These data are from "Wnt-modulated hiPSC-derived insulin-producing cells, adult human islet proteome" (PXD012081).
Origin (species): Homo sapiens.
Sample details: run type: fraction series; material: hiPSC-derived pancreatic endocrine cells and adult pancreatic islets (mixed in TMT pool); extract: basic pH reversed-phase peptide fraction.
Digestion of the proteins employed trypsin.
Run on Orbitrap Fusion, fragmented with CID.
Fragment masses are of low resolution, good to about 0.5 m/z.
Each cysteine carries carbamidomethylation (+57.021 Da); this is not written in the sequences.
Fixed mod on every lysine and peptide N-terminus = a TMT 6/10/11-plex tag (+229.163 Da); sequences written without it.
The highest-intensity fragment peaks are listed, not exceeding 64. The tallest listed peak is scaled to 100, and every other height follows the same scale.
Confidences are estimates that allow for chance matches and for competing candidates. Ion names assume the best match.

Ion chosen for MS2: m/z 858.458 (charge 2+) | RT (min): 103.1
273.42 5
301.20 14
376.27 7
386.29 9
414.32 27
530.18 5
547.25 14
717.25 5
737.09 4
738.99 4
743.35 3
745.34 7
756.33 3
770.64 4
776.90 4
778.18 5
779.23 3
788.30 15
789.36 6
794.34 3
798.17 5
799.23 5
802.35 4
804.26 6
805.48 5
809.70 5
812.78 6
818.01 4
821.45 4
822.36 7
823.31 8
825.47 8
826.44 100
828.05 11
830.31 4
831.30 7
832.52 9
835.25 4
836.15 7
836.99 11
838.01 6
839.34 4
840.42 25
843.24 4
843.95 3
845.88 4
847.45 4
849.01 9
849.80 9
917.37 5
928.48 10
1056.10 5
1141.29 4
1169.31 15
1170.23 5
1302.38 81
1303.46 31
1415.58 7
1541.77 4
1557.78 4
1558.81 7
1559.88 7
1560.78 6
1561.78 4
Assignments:
547.25 → y4
717.25 → y6 +GL
788.30 → y7 +A
917.37 → y8 +E
1302.38 → y11 +PCQ
1415.58 → y12 +I
301.20 → b1 +A
414.32 → b2 +I
799.23 → b5 +PCQ
928.48 → b6 +E
1169.31 → b9 +AGL
1541.77 → b12 +PFQ
530.18 → y4-NH3
386.29 → a2
789.36 → y7+i
1170.23 → b9+i
1303.46 → y11+i
First choice: AIPCQEAGLPFQR
Confidence: 99%
Next best: none in contention
Modifications: only the fixed ones
Molecular formula: C73[13C]4H123N20[15N]O21S
Calculated monoisotopic mass: 1714.9028 Da
Matched intensity: 41%
From protein: MAGUK p55 subfamily member 3 (MPP3, Q13368)
Organism: Homo sapiens
Measured neutral mass: 1714.901 Da
Order taken from the database: P3-Q5, G8-L9, P10-Q12